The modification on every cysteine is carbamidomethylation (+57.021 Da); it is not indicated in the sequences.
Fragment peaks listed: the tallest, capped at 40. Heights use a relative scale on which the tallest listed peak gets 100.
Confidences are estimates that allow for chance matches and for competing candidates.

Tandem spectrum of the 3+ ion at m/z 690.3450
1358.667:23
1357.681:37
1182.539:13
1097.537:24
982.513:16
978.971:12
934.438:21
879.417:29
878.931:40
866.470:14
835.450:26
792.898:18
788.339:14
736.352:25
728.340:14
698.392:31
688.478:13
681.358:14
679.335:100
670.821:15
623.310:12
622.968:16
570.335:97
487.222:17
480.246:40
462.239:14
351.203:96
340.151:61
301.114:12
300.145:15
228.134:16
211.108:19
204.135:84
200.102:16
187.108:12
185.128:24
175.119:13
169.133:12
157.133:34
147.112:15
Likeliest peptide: IAQGDLNPYDFHQPLANR (prob. 99%)
Monoisotopic mass: 2068.0126 Da
Intensity explained: 49%
Backbone bonds with an ion: 11 of 17
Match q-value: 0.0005
Species: Saccharomyces cerevisiae
Measured neutral mass: 2068.013 Da
Order taken from the database: I1-A2, G4-D5, P8-Y9, P14-N17
Annotation:
- 175.119: y1
- 570.335: y5
- 698.392: y6
- 835.450: y7
- 982.513: y8
- 1097.537: y9
- 679.335: y11++
- 736.352: y12++
- 792.898: y13++
- 878.931: y15++
- 185.128: b2
- 681.358: y6-NH3
- 670.821: y11-NH3++
- 934.438: y16-NH3++
- 157.133: a2
- 200.102: internal AQ
- 228.134: internal LN
- 301.114: internal QGD
- 788.339: internal PYDFHQ

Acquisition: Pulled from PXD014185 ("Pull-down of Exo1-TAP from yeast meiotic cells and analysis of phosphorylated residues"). Taxon: Saccharomyces cerevisiae. Recorded for this sample: strain: VBD2070; material: meiotic cells; genotype: ndt80 deletion, Exo1-TAP, inducible CDC5; treatment: CDC5 induction; time: 8 h 15 min in meiosis (1 h 15 min after CDC5 induction); medium: sporulation medium; extract: Exo1-TAP pull-down, excised gel band. Proteins were cut into peptides with trypsin. The instrument was Q Exactive HF-X, and the fragmentation method was HCD.